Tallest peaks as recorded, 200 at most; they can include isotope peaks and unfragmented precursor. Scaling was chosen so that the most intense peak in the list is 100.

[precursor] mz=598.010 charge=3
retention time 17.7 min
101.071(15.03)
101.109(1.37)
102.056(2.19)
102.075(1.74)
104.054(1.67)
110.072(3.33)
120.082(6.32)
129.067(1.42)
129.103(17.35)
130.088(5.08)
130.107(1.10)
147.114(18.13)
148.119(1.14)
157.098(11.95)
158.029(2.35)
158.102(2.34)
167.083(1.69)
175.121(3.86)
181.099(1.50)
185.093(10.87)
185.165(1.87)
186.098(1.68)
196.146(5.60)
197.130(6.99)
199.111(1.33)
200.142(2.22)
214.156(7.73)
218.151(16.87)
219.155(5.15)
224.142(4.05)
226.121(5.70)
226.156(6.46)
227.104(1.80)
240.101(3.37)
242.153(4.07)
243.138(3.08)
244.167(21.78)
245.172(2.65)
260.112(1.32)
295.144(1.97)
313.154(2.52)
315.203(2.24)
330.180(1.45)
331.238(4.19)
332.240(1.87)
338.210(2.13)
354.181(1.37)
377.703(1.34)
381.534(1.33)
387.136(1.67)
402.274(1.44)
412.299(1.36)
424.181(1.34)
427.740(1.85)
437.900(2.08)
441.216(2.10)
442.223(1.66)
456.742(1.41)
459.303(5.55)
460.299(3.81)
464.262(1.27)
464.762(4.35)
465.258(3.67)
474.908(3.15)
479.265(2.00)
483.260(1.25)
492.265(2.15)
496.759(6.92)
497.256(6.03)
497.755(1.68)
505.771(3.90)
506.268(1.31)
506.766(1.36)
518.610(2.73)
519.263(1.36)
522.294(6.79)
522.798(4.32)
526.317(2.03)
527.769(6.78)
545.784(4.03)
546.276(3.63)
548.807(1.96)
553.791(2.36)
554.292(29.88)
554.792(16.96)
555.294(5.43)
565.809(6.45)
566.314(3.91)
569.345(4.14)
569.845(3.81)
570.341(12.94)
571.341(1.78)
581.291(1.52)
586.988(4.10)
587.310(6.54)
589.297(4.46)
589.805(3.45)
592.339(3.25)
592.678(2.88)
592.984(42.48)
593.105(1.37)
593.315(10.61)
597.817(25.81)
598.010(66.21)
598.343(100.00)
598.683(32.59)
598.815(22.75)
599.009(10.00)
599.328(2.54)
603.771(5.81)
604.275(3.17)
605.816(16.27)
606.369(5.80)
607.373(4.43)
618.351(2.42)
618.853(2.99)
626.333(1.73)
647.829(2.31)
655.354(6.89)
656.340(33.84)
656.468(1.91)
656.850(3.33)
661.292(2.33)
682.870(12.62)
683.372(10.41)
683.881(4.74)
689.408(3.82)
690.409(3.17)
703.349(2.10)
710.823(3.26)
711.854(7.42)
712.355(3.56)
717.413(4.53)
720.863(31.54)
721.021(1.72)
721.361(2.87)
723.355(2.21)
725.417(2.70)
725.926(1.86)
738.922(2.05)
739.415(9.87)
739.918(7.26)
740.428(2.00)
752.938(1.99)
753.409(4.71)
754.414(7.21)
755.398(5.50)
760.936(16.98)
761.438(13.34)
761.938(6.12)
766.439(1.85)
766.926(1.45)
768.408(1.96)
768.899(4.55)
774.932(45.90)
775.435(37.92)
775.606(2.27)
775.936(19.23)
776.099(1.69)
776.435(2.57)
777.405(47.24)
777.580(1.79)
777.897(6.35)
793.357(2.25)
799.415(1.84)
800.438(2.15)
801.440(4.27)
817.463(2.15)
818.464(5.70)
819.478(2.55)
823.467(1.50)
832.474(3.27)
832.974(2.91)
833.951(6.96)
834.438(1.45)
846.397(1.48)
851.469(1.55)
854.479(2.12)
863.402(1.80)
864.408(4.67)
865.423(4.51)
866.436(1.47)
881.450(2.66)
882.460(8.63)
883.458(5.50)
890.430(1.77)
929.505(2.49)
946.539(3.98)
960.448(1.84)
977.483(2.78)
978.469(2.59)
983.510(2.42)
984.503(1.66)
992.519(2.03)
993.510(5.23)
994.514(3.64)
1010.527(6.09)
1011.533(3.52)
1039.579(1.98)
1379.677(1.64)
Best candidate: RQQIEPVLRDEIAPK
Posterior probability: 0.99
Modified residues: none; Calculated monoisotopic mass: 1791.0003 Da; Explained intensity: 34%; Cleavages seen: 9 of 14; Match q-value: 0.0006; Protein: ATP-dependent protease ATPase subunit HslU (hslU, A0A4P6HGV7); Order not fixed by the main ion series: Q2-I4, P6-V7, L8-D10
Explained peaks: 598.343 precursor+++ M+1; 598.010 precursor+++; 774.932 b13++; 775.435 b13++ M+1; 244.167 y2; 775.936 b13++ M+2; 147.114 y1; 129.103 y1-H2O; 101.071 immonium Q; 682.870 b11++; 683.372 b11++ M+1; 739.415 b12++; 739.918 b12++ M+1; 655.354 b5; 226.156 y2-H2O; 818.464 y14++; 130.088 y1-NH3; 569.345 y10++; 946.539 b8-H2O; 569.845 y10++ M+1; 592.339 precursor-NH3+++; 618.853 b10++ M+1; 592.678 precursor-NH3+++ M+1; 245.172 y2 M+1; 776.435 b13++ M+3; 618.351 b10++; 315.203 y3; 102.056 immonium E; 526.317 b4; 102.075 immonium Q M+1; 851.469 b7; 823.467 b14++; 101.109 immonium K; 148.119 y1 M+1; 130.107 y1-H2O M+1

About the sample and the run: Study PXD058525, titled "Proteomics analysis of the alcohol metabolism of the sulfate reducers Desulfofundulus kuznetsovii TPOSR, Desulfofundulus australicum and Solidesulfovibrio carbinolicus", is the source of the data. Recorded for this sample: material: cells; genotype: wild type; treatment: electron donor: ethanol; dose: 20 mM; medium: sulfate basal medium with cobalt and vitamin B12; time: mid-exponential phase. The protease here was trypsin. Run on Orbitrap Exploris 480, fragmented with HCD.